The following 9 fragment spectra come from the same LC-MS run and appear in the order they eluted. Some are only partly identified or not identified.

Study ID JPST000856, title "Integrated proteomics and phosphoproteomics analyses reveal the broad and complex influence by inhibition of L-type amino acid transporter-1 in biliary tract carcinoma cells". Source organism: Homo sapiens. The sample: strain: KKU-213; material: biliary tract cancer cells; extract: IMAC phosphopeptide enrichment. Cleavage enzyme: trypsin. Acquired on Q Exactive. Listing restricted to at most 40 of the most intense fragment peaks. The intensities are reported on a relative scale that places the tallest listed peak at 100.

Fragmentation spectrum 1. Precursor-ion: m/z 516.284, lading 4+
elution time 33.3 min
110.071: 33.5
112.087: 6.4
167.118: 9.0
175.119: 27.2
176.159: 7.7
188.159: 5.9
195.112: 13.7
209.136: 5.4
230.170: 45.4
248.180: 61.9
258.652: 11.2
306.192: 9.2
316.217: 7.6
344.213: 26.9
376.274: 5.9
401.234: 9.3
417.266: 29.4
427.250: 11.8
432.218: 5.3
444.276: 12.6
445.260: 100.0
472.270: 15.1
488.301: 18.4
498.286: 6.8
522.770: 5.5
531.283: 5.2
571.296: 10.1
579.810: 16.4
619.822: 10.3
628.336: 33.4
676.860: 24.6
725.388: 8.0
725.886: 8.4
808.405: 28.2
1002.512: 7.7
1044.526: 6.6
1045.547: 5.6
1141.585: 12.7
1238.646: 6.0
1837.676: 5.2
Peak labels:
y1 +R: 175.119
y7: 808.405
y9++ +PR: 531.283
y10++ +P: 579.810
y11++ +P: 628.336
y12++ +P: 676.860
y13++ +P: 725.388
b1 +(tmt)-N: 344.213
b2 +T: 445.260
y9-NH3: 1044.526
y9-NH3++: 522.770
y10-NH3: 1141.585
y10-NH3++: 571.296
y11-NH3: 1238.646
y11-NH3++: 619.822
b2-H2O: 427.250
b3-H2O: 498.286
a1: 316.217
a2: 417.266
a3: 488.301
int(PP-CO): 167.118
int(PP): 195.112
immonium H: 110.071
immonium R-NH3: 112.087
cleaved tag: 230.170
y13++ isotope: 725.886
Peptide: (tmt)-NTAPPPPPPRPQPSHSR
ID confidence: 0.99
Other candidates: none
Modifications: a TMT 6/10/11-plex tag on the N-terminus
Calculated monoisotopic mass: 2061.1071 Da
Matched intensity: 75%

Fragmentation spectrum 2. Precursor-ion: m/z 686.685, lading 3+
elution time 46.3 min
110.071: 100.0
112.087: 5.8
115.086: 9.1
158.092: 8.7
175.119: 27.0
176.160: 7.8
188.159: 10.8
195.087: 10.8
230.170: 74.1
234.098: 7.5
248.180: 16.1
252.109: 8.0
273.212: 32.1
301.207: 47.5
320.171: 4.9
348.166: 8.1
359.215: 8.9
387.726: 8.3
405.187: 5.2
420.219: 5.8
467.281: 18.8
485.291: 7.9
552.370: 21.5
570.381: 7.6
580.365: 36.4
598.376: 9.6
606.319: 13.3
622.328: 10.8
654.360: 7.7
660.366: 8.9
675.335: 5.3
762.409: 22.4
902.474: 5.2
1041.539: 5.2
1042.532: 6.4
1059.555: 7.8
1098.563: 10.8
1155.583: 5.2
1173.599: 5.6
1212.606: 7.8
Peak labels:
y1 +R: 175.119
y1-NH3: 158.092
immonium R-NH3: 112.087
Peptide: GLGEALGGLFGGGGQRREGGGR
ID confidence: 0.60
Other candidates: (tmt)-ADATQAREGPSRETSPR, probability 0.05
The evidence is split between these peptides.

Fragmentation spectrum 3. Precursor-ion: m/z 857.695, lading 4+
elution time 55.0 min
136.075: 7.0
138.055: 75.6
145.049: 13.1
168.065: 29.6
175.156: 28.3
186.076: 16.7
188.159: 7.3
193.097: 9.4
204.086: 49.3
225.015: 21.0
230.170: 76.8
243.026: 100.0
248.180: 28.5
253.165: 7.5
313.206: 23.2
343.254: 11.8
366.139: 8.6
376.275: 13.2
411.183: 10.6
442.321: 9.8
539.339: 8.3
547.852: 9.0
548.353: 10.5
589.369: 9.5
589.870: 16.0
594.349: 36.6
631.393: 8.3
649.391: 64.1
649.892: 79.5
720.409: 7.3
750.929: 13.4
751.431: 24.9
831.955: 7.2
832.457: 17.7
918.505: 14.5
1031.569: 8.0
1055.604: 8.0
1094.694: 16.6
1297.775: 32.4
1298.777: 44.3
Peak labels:
y1 +K(tmt): 376.275
y7: 918.505
y9++ +LR: 594.349
b1 +(tmt)-T(ph): 411.183
y4-H2O: 631.393
cleaved tag: 230.170
Peptide: (tmt)-T(ph)PDGNK(tmt)S(ph)PAPK(tmt)PSDLRPGDVSSK(tmt) as its M+1 isotope
ID confidence: 0.25
Other candidates: (tmt)-T(ph)PDGN(deam)K(tmt)S(ph)PAPK(tmt)PSDLRPGDVSSK(tmt), probability 0.20; (tmt)-T(ph)PDGNK(tmt)SPAPK(tmt)PS(ph)DLRPGDVSSK(tmt) as its M+1 isotope, probability 0.10

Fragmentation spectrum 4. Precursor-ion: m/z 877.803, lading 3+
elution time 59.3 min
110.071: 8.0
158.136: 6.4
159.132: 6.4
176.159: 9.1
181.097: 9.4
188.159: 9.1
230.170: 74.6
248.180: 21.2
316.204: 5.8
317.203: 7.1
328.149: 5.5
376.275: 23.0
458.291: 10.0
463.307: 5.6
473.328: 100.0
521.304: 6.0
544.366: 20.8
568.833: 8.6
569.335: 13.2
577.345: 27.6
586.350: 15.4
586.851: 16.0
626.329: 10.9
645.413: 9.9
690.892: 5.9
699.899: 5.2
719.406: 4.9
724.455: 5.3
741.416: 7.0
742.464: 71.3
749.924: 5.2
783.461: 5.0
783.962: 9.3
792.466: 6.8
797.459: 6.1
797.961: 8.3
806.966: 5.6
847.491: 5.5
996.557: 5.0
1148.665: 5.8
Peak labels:
y1 +K(tmt): 376.275
y2 +P: 473.328
y3 +A: 544.366
y4 +T: 645.413
y5 +P: 742.464
y5-H2O: 724.455
b3-H2O: 569.335
b7-H3PO4++: 586.350
b7-H2O++: 626.329
cleaved tag: 230.170
b7-H3PO4++ isotope: 586.851
Peptide: (tmt)-NRSSGK(tmt)T(ph)PET(ph)LVPTAPK(tmt) as its M+1 isotope
ID confidence: 0.40
Other candidates: (tmt)-NRS(ph)SGK(tmt)TPET(ph)LVPTAPK(tmt) as its M+1 isotope, probability 0.15; (tmt)-NRS(ph)SGK(tmt)T(ph)PETLVPTAPK(tmt) as its M+1 isotope, probability 0.15; (tmt)-NRSS(ph)GK(tmt)TPET(ph)LVPTAPK(tmt) as its M+1 isotope, probability 0.05
Localization is not certain.

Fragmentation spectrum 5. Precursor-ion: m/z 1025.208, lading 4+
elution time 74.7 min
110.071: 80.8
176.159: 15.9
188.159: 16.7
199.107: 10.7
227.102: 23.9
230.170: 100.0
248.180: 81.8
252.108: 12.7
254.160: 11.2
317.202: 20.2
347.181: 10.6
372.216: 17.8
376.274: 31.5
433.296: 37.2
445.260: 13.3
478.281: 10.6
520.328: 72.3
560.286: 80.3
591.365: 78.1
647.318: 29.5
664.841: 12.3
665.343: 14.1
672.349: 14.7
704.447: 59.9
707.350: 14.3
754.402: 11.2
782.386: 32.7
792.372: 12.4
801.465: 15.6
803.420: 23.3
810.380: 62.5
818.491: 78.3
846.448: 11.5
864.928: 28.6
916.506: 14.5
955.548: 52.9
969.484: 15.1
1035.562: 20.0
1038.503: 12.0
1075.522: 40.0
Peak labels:
y1 +K(tmt): 376.274
y2 +G: 433.296
y3 +S: 520.328
y4 +A: 591.365
y5 +L: 704.447
y6 +N: 818.491
y7 +H: 955.548
y7++: 478.281
y12++: 754.402
y14++ +PS: 846.448
b1 +(tmt)-S: 317.202
b2 +Q: 445.260
b3 +D: 560.286
b4 +S: 647.318
b5 +Y: 810.380
y6-NH3: 801.465
b5-H2O: 792.372
b8-H3PO4: 1075.522
b10-H3PO4++: 664.841
a5: 782.386
int(HN): 252.108
int(PR): 254.160
immonium H: 110.071
cleaved tag: 230.170
b10-H3PO4++ isotope: 665.343
Peptide: (tmt)-SQDSYPVS(ph)PRPFSS(ph)PSMS(ph)PSHGMNIHNLASGK(tmt)
ID confidence: 0.50
Other candidates: (tmt)-SQDSYPVS(ph)PRPFSS(ph)PS(ph)MSPSHGMNIHNLASGK(tmt), probability 0.10; (tmt)-SQDSYPVS(ph)PRPFS(ph)SPSMS(ph)PSHGMNIHNLASGK(tmt), probability 0.10; (tmt)-SQDSYPVS(ph)PRPFS(ph)S(ph)PSMSPSHGMNIHNLASGK(tmt), probability 0.10
Localization is not certain.

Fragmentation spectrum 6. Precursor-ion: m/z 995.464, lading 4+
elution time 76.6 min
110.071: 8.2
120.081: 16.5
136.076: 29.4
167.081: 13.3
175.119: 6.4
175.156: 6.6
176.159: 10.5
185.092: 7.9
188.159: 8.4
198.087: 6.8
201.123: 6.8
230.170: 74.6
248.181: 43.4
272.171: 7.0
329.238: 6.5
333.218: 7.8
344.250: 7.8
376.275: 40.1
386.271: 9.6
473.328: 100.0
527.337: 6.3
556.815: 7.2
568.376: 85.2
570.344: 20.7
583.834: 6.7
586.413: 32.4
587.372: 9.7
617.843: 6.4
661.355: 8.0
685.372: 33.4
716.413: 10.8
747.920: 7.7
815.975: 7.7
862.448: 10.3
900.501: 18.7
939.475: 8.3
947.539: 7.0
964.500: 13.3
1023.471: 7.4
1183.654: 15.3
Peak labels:
y1 +K(tmt): 376.275
y2 +P: 473.328
y3 +L: 586.413
b1 +(tmt)-R: 386.271
b9++: 556.815
b10 +A: 1183.654
y6-CH4SO: 947.539
b3-H2O: 568.376
b4-H2O++: 333.218
int(SP-H2O): 167.081
int(SP): 185.092
int(LS): 201.123
immonium F: 120.081
immonium Y: 136.076
cleaved tag: 230.170
Peptide: (tmt)-RLSPPSSSAASSYSFS(ph)DLNSTRGDADM(ox)YDLPK(tmt) as its M+2 isotope
ID confidence: 0.10
Other candidates: (tmt)-RLS(ph)PPSSSAASSYSFSDLNSTRGDADM(ox)YDLPK(tmt) as its M+2 isotope, probability 0.10; (tmt)-RLSPPSSSAASS(ph)YSFSDLNSTRGDADM(ox)YDLPK(tmt) as its M+2 isotope, probability 0.05; (tmt)-RLSPPSSSAASSYS(ph)FSDLNSTRGDADM(ox)YDLPK(tmt) as its M+2 isotope, probability 0.05
Localization is not certain.

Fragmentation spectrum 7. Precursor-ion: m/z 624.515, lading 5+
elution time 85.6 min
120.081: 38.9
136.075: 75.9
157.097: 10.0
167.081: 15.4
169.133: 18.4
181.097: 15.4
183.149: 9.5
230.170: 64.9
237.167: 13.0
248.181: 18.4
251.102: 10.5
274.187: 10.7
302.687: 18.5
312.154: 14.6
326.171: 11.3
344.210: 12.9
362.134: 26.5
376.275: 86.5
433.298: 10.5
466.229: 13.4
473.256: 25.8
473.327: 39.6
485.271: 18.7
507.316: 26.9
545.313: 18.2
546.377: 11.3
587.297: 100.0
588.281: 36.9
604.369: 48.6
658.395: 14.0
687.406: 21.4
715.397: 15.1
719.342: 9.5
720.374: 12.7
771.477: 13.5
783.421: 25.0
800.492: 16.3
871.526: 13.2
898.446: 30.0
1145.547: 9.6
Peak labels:
y1 +K(tmt): 376.275
y2 +M: 507.316
y3 +P: 604.369
y3++: 302.687
b1 +(tmt)-N: 344.210
b2 +E: 473.256
b3 +N: 587.297
b5 +PV: 783.421
b6 +D: 898.446
y4-H3PO4: 687.406
y5-H3PO4: 800.492
y6-H3PO4: 871.526
int(PVD): 312.154
immonium Y: 136.075
cleaved tag: 230.170
Peptide: (tmt)-NENPVDYTVQIPPSTTYAIT(ph)PMK(tmt) as its M+1 isotope
ID confidence: 0.98
Other candidates: none
Modifications: a TMT 6/10/11-plex tag on the N-terminus, phosphorylation on T20 and a TMT 6/10/11-plex tag on K23
Calculated monoisotopic mass: 3116.5547 Da
Matched intensity: 58%

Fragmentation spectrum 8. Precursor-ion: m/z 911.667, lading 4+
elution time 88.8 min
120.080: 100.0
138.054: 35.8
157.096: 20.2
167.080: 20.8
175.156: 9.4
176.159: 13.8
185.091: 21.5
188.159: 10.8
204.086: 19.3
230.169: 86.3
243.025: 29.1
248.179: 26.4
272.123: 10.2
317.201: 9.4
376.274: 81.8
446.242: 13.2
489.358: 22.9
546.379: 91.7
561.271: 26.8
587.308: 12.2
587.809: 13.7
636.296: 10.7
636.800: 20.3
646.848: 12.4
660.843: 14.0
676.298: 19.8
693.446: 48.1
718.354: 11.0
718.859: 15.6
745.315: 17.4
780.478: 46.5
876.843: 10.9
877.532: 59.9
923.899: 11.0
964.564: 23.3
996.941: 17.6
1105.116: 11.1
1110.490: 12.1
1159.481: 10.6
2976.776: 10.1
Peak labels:
y1 +K(tmt): 376.274
y2 +L: 489.358
y3 +G: 546.379
y4 +F: 693.446
y5 +S: 780.478
y6 +P: 877.532
y7 +S: 964.564
b1 +(tmt)-S: 317.201
b2 +E: 446.242
b3 +D: 561.271
b4 +D: 676.298
b7++ +S(ph)AK(tmt): 636.296
b5-H3PO4: 745.315
b7-H3PO4++: 587.308
b8-H3PO4++: 660.843
b9-H3PO4++: 718.354
int(SP-CO): 157.096
int(SP-H2O): 167.080
int(SP): 185.091
int(SPS): 272.123
immonium F: 120.080
cleaved tag: 230.169
b7-H3PO4++ isotope: 587.809
b7++ isotope: 636.800
b9-H3PO4++ isotope: 718.859
Peptide: (tmt)-SEDDS(ph)AK(tmt)FDSNEEDS(ph)ASVFSPSFGLK(tmt) as its M+1 isotope
ID confidence: 0.35
Other candidates: (tmt)-SEDDS(ph)AK(tmt)FDSNEEDSAS(ph)VFSPSFGLK(tmt) as its M+1 isotope, probability 0.35; (tmt)-SEDDS(ph)AK(tmt)FDS(ph)NEEDSASVFSPSFGLK(tmt) as its M+1 isotope, probability 0.25
Localization is not certain.

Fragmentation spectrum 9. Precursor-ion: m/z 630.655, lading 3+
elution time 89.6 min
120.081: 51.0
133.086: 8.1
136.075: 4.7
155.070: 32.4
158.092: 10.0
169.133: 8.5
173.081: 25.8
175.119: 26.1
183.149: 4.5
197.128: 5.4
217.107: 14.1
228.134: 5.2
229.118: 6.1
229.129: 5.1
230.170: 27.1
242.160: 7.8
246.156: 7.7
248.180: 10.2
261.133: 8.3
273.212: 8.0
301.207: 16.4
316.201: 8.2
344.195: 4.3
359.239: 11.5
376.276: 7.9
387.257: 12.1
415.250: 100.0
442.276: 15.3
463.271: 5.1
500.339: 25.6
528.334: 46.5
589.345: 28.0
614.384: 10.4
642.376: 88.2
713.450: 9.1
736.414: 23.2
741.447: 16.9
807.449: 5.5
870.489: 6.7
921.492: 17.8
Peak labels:
y1 +R: 175.119
y2 +A: 246.156
y3 +L: 359.239
b1 +(tmt)-A: 301.207
b2 +N: 415.250
b3 +I: 528.334
b4 +N: 642.376
b5 +V: 741.447
b6 +E: 870.489
y1-NH3: 158.092
y2-NH3: 229.129
y4-H3PO4: 442.276
y5-H3PO4: 589.345
y6-H3PO4: 736.414
y7-H3PO4: 807.449
y8-H3PO4: 921.492
a1: 273.212
a2: 387.257
a3: 500.339
a4: 614.384
a5: 713.450
int(NI): 228.134
int(VE): 229.118
immonium F: 120.081
cleaved tag: 230.170
Peptide: (tmt)-ANINVENAFFT(ph)LAR as its M+1 isotope
ID confidence: 0.99
Other candidates: none
Modifications: a TMT 6/10/11-plex tag on the N-terminus and phosphorylation on T11
Calculated monoisotopic mass: 1887.9447 Da
Matched intensity: 79%